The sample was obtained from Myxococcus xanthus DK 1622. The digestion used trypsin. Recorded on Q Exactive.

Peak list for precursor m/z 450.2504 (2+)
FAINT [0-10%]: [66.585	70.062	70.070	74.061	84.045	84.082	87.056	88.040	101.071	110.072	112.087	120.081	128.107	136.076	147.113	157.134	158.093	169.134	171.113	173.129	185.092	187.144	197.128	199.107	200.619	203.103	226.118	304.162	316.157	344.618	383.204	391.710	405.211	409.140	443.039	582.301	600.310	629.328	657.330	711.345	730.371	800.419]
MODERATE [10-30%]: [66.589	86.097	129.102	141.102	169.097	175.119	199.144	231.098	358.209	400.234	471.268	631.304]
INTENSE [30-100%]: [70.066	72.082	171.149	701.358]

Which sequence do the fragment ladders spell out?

In neutral form, the 2+ precursor at m/z 450.2504 has a mass of 898.486 Da.

y series (read from the C-terminus; start 19.018, water plus a proton):
y1 175.119: +156.101 = R
y? 400.234: +225.115 = maybe P + Q; order not shown
y? 471.268: +71.034 = A
y? 600.310: +129.042 = E
y? 701.358: +101.048 = T
Last y ion to MH+: 198.14 = possibly V + V

Reading, N- to C-terminus: {198.14}TEA{225.115}R (unresolved stretches are given as masses).

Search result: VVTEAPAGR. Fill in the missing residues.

198.14 = VV (calculated 198.137)
225.115 = PAG (calculated 225.111)
Total: 898.487 Da calculated, 898.486 Da from the precursor.

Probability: 0.99
Fragment ions:
70.066 → imm P
72.082 → imm V
74.061 → imm T
84.045 → imm E-18
112.087 → imm R-17
141.102 → int. AP-28
158.093 → y1-17
169.097 → int. AP
171.149 → a2
175.119 → y1
199.144 → b2
200.619 → y4^2
203.103 → int. TE-28
226.118 → int. PAG
231.098 → int. TE
383.204 → y4-17
391.710 → y8-18^2
400.234 → y4
471.268 → y5
582.301 → y6-18
600.310 → y6
701.358 → y7